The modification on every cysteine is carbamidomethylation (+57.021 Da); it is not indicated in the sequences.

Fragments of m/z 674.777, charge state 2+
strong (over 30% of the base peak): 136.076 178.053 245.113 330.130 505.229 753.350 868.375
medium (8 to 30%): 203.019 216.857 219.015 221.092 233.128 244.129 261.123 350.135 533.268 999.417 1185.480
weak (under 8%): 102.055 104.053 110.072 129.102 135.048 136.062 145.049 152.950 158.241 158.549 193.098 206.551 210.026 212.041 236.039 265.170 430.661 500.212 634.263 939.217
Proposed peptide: YGEMDGYSAEAR (almost certain, 99%)
Calculated mass: 1347.5401 Da
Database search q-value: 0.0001
Protein: Probable ATP-binding protein YbiT (ybiT, P0A9U5)
Organism: Escherichia coli
Observed mass: 1347.539 Da
Order taken from the database: G6-Y7, S8-R12
Marked peaks: y5+ (533.268); y7+ (753.350); y8+ (868.375); y9+ (999.417); y9++ (500.212); y11+ (1185.480); b2+ (221.092); b3+ (350.135); a2+ (193.098); E immonium (102.055); M immonium (104.053); Y immonium (136.076)

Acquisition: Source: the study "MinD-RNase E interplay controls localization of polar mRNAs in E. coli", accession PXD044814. In terms of species, the sample is from Escherichia coli. Sample conditions: strain: chi1488 (minicell-producing); material: minicells (cell poles); extract: anti-GFP pull-down of MS2-GFP-bound RNA, on-bead tryptic digest. The peptides result from digestion with trypsin. The measurements were made on Q Exactive Plus. Multiply charged fragments may be listed at their singly charged m/z, since the data were charge-deconvoluted.